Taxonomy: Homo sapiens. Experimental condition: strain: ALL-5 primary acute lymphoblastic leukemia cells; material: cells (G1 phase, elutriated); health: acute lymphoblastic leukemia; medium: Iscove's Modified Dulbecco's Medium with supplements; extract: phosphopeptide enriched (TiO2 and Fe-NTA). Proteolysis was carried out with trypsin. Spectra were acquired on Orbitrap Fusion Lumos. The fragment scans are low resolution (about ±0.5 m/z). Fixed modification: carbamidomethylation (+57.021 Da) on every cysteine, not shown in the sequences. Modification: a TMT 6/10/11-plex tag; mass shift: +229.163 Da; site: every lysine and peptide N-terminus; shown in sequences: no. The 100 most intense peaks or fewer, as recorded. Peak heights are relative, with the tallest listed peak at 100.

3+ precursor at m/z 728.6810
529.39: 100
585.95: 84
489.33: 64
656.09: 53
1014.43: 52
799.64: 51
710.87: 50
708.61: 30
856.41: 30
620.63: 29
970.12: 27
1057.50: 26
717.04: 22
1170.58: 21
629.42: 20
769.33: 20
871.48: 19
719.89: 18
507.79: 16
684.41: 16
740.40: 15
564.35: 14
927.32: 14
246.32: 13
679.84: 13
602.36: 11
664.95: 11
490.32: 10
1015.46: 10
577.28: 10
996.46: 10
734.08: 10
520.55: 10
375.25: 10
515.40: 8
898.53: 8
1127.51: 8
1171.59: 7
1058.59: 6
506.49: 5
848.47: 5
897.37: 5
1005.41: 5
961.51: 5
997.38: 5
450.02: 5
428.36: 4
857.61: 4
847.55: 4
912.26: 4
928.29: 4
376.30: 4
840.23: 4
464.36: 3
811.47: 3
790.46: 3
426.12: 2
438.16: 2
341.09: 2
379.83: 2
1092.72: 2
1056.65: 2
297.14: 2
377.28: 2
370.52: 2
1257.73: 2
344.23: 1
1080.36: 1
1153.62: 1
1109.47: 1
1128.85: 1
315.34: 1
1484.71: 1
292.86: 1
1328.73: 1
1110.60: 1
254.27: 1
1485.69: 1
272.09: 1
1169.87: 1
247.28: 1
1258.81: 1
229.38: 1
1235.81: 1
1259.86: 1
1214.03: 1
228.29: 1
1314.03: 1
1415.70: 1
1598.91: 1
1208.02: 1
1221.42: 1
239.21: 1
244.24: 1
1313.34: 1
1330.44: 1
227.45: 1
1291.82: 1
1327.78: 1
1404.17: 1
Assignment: NEINGNWISASS[Phospho]INEAR
How sure: very likely, 90%
Other possibilities: NEINGNWISAS[Phospho]SINEAR - long shot, 5%
Calculated monoisotopic mass: 2183.0211 Da; Explained intensity: 73%; Bond coverage: 11 of 16; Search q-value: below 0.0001; Species: Homo sapiens; Measured neutral mass: 2183.021 Da
Peak identities (first sequence):
b7++ 529.39
b8++ 585.95
y4+ 489.33
b10-H2O++ 656.09
y9+ 1014.43
b13-H3PO4++ or y14++ 799.64
b11++ 708.61
b15++ 970.12
b7+ 1057.50
b8+ 1170.58
b9++ 629.42
y6+ 769.33
b6+ 871.48
y9++ 507.79
b5-NH3+ 740.40
y10++ 564.35
y8+ 927.32
y2+ 246.32
y5+ 602.36
b10++ 664.95
y4+ isotope 490.32
y9+ isotope 1015.46
b8-H2O++ or b8-NH3++ 577.28
b16-H2O++ or y9-H2O+ 996.46
y13-H2O++ 734.08
y3+ 375.25
y10-H3PO4++ 515.40
y10+ 1127.51
b8+ isotope 1171.59
b7+ isotope 1058.59
b13++ 848.47
b16++ 1005.41
y15-H2O++ 847.55
y8+ isotope 928.29
y8++ 464.36
b10+ 1328.73
b11+ 1415.70